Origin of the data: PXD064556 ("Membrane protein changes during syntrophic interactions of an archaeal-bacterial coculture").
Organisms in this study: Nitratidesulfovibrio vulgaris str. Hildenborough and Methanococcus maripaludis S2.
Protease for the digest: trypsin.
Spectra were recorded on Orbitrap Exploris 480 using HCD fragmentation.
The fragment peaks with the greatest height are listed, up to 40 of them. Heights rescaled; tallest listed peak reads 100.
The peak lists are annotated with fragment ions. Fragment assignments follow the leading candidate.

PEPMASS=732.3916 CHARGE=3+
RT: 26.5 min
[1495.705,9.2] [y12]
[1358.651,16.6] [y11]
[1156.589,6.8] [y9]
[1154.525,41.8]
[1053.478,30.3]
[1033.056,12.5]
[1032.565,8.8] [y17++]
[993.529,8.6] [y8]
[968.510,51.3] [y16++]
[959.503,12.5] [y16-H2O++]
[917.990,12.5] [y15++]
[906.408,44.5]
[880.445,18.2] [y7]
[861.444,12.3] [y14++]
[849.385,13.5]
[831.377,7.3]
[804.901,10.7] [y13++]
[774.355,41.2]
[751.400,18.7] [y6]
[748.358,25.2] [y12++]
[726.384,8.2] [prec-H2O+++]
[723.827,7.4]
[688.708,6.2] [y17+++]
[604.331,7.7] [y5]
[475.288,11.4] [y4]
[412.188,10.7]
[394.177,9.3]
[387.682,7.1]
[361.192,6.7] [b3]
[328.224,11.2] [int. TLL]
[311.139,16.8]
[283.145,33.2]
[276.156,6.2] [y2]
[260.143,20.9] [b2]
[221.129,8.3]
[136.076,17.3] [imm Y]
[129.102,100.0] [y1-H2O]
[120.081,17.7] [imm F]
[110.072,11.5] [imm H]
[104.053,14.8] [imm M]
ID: MKTLLIHSDYLEFEAKEK - 99%
Chemical formula: C100H159N23O30S | Calculated monoisotopic mass: 2194.1344 Da | Precursor error: +8.5 ppm | Explained intensity: 61% | Backbone bonds with an ion: 14 of 17 | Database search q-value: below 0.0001 | Protein match: Threonine--tRNA ligase (thrS, Q6M057) | Protein positions: 1-18 | Observed mass: 2194.153 Da | Residues the ladder does not order: S8-D9, A15-K16, E17-K18